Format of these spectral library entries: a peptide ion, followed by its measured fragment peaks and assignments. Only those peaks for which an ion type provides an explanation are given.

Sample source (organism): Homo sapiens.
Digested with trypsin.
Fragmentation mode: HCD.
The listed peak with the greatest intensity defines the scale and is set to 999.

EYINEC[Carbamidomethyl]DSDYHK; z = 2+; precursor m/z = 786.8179
110.0716;303 immonium H
129.1026;187 y1-H2O
133.0424;101 immonium C(cam)
136.0757;879 immonium Y
147.1128;276 y1
244.0936;90 int NE
265.1183;844 a2
275.1022;112 b2-H2O
284.1718;319 y2
293.1129;999 b2
447.2356;191 y3
584.2198;157 y9²⁺
631.2748;177 b5-H2O
640.7651;322 y10²⁺
1035.3904;171 y8-H2O
1053.3936;412 y8
1150.4082;169 y9-NH3
1167.4427;934 y9
Conf.: 0.99

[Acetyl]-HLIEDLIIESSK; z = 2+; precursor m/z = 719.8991
110.0726;357 immonium H
129.1037;62 y1-H2O
130.0878;31 y1-NH3
147.1139;51 y1
152.0832;509 a1
180.0784;999 b1
199.1824;39 int LI-CO
215.1402;15 int IE-CO
216.1361;10 y2-H2O
227.1771;36 int LI
229.1207;14 int DL
234.1479;48 y2
243.1359;37 int IE
265.1677;26 a2
275.1511;13 b2-H2O
293.1634;579 b2
321.1799;137 y3
342.2047;36 int DLI
356.2231;11 int LIE
358.1644;87 int IED
378.2538;33 a3
406.2486;54 b3
432.2126;79 y4-H2O
443.2534;28 int IIES
450.2239;110 y4
455.2913;14 int DLII
471.2496;82 int LIED
563.3090;183 y5
650.3200;148 b5
676.3935;62 y6
710.8893;47 parent-H2O²⁺
735.4114;14 a6
745.3971;11 b6-H2O
763.4024;91 b6
789.4781;71 y7
858.4771;10 b7-H2O
876.4940;37 b7
904.5074;81 y8
1015.5413;40 y9-H2O
1033.5514;217 y9
1146.6378;202 y10
1259.7269;143 y11
Conf.: 0.99

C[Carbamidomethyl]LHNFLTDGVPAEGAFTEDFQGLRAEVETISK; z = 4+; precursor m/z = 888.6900
101.0717;113 immonium Q
102.0556;112 immonium E
110.0719;300 immonium H
120.0813;999 immonium F
129.1027;610 y1-H2O
130.0866;165 y1-NH3
133.0433;103 a1
141.1025;494 int PA-CO
147.1131;269 y1
169.0975;604 int PA
169.1338;207 int VP-CO
171.1130;89 int GL
173.0927;87 int AE-CO
173.1288;86 int IS-CO
187.0723;94 int EG
187.1443;102 int LT-CO
197.1288;129 int VP
201.0873;138 int AE
201.1235;112 int IS
215.1396;104 int LT
216.1343;104 y2-H2O
234.1452;454 y2
258.1093;129 int AEG
298.1405;329 int PAE
355.1611;150 int PAEG
411.1816;191 b3
426.1967;133 int PAEGA
448.2773;120 y4
525.2213;168 b4
644.2948;95 a5
672.2920;288 b5
739.4065;139 y13²⁺
785.3740;309 b6
861.4435;99 y15²⁺
911.9644;164 y16²⁺
985.4992;193 y17²⁺
1001.4550;111 b8
1041.4503;95 b9-NH3
1049.5306;181 y19²⁺
1058.4725;404 b9
1114.0504;157 y20²⁺
1129.5499;132 a10
1149.5736;111 y21²⁺
1157.5437;264 b10
1198.0997;167 y22²⁺
Conf.: 0.90

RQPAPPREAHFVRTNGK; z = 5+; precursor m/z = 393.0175
102.0553;43 immonium E
110.0716;278 immonium H
112.0873;34 immonium R-NH3
120.0810;128 immonium F
129.1024;201 y1-H2O
130.0864;109 y1-NH3
147.1128;130 y1
191.6136;99 b3²⁺
204.1347;42 y2
257.1721;68 a2
268.1401;41 b2-NH3
285.1669;999 b2
411.2350;81 y7²⁺
425.2642;32 a4
436.2288;28 b4-NH3
453.2581;78 b4
466.7578;31 b8²⁺
471.2571;171 y12³⁺
479.7641;33 y8²⁺
502.2750;65 b9²⁺
503.6075;679 y13³⁺
527.2841;72 y14³⁺
570.8065;29 b10²⁺
674.3962;60 y6
697.8698;55 y12-NH3²⁺
706.3813;136 y12²⁺
821.4634;75 y7
Conf.: 0.99

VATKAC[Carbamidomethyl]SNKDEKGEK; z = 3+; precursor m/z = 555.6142
129.1018;999 y1-H2O
130.0859;107 y1-NH3
143.1174;509 a2
147.1124;178 y1
171.1121;305 b2
173.0913;66 int AT
212.1380;64 int TK-H2O
230.1493;132 int TK
272.1591;32 b3
283.1760;36 int ATK-H2O
301.1861;30 int ATK
333.1758;199 y3
417.2188;29 y7²⁺
453.2793;25 b5-H2O
461.2690;109 y4
498.9097;122 y13³⁺
522.5878;105 y14³⁺
522.9210;150 y14³⁺ M+1
538.2595;28 b10²⁺
549.6065;65 parent-H2O³⁺
572.3026;34 y5-H2O
590.3085;100 y5
597.7714;39 y10²⁺
624.2818;76 y11-H2O²⁺
633.2892;229 y11²⁺
687.3338;26 y6-H2O
688.3270;72 y12-H2O²⁺
697.3371;213 y12²⁺
705.3377;116 y6
739.3463;26 y13-NH3²⁺
747.8589;393 y13²⁺
774.3708;34 y14-H2O²⁺
774.8721;114 y14-NH3²⁺
783.3809;221 y14²⁺
833.4246;31 y7
1034.4958;72 y9
1265.5630;83 y11
Conf.: 0.99